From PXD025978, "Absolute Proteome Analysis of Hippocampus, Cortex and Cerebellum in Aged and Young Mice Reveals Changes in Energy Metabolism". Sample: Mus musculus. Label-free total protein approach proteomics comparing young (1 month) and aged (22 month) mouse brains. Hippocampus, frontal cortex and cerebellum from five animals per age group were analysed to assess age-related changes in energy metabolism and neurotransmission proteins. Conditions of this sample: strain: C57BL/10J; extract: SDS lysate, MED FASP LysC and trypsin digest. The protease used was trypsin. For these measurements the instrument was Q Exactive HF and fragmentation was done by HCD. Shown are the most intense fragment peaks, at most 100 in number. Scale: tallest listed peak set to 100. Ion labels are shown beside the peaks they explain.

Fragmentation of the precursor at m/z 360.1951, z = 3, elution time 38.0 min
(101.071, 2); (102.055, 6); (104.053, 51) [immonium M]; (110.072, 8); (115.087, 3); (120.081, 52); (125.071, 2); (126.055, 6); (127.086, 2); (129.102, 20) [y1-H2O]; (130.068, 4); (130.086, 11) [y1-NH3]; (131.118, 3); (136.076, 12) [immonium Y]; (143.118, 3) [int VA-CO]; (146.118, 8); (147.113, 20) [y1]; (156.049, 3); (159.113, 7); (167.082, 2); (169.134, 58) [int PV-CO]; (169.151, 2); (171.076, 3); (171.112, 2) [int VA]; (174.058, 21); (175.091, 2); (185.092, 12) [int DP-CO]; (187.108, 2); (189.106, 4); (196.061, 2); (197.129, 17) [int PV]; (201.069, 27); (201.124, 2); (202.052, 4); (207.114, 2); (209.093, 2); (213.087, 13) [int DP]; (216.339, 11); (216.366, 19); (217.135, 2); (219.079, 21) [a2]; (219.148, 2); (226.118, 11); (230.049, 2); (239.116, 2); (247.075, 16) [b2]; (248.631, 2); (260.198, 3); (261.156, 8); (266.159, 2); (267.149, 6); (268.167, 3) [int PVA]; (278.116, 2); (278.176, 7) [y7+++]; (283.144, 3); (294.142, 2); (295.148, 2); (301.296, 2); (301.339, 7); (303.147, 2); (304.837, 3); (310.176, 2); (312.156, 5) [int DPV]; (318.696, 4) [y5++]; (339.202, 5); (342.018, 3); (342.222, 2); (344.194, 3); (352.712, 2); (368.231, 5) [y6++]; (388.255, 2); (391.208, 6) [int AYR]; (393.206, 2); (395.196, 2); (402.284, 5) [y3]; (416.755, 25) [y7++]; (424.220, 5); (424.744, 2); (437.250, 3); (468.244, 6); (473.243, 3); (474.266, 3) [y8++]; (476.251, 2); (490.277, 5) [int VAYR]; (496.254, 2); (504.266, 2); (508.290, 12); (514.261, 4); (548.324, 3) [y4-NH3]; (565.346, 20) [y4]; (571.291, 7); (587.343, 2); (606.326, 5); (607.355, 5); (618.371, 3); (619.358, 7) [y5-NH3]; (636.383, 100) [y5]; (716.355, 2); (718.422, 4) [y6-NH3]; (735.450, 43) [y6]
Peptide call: MDPVAYRVK
ID confidence: very strong
Next best: none
Formula: C48H79N13O13S
Calculated mass: 1077.5641 Da
Bonds covered: 7 of 8
Protein's organism: Mus musculus
Neutral mass: 1077.563 Da
Order taken from the database: R7-V8